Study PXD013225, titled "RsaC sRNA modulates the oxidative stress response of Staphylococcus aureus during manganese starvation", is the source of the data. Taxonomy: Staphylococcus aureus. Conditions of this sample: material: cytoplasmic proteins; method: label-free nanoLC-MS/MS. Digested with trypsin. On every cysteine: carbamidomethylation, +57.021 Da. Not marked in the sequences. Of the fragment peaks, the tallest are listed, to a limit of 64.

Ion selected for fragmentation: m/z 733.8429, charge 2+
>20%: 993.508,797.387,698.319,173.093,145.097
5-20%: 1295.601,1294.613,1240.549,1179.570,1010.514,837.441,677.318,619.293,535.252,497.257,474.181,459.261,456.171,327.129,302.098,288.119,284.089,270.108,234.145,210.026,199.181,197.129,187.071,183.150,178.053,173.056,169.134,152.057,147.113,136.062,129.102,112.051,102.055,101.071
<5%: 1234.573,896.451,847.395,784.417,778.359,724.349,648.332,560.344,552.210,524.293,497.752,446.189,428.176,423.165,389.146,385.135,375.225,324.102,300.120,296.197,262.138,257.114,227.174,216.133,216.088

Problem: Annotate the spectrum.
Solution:
147.11,y1
262.14,y2
375.23,y3
535.25,y4
698.32,y5
797.39,y6
896.45,y7
993.51,y8
497.26,y8++
1179.57,y10
1294.61,y11
173.09,b2
288.12,b3
474.18,b5
129.10,y1-H2O
270.11,b3-H2O
327.13,b4-H2O
456.17,b5-H2O
145.10,a2
446.19,a5
169.13,internal PV-CO
173.06,internal DG
187.07,internal AD
197.13,internal PV
284.09,internal DGE-H2O
296.20,internal PVV
302.10,internal DGE
324.10,internal YC
459.26,internal PVVY
552.21,internal YCLD
619.29,internal PVVYC
102.06,imm. E

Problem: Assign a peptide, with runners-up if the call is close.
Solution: TADGEPVVYCLDK [99%]

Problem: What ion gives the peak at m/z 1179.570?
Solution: You are looking at y10 at m/z 1179.570, which corresponds to the last 10 residues (GEPVVYCLDK), charge 1+.

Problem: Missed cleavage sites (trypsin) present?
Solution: No, none.

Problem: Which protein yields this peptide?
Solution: UbiC transcription regulator-associated domain protein (BN1321_240125, A0A0U1MKZ3), residues 138 to 150 (not unique: other genes encoding it, 5).